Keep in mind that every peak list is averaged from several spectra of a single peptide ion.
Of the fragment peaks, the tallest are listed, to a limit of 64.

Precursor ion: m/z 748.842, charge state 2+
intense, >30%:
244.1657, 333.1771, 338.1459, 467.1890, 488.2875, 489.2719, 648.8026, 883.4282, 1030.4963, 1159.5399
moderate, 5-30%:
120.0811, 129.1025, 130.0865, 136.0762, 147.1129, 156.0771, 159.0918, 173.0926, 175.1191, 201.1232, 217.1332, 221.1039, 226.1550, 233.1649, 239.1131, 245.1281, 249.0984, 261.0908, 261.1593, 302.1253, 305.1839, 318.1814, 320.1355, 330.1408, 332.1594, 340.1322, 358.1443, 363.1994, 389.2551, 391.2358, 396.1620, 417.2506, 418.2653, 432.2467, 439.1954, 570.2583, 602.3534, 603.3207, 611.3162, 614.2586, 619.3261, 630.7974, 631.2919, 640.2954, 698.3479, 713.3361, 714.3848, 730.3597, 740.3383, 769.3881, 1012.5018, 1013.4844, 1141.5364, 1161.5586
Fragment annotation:
- 120.0811: Imm-F
- 173.0926: a2
- 175.1191: y1
- 245.1281: y2-NH3
- 320.1355: b3-H2O
- 338.1459: b3
- 363.1994: y3
- 439.1954: a4
- 467.1890: b4
- 611.3162: y5
- 614.2586: b5
- 640.2954: y11-NH3++
- 648.8026: y11++
- 698.3479: y6
- 769.3881: y7
- 883.4282: y8
- 1030.4963: y9
- 1141.5364: y10-H2O
- 1159.5399: y10
Proposed sequence: AEHEFNASTFTSR
Posterior probability: 99%
Lower-ranked matches: none found
PTMs: none
Bond coverage: 9 of 12
Source protein: 2-methylcitrate synthase (prpC, P31660)
Organism: Escherichia coli
Order not fixed by the main ion series: A1-E2, T9-F10, T11-S12

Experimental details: Sample source (organism): Escherichia coli. The method of fragmentation was HCD.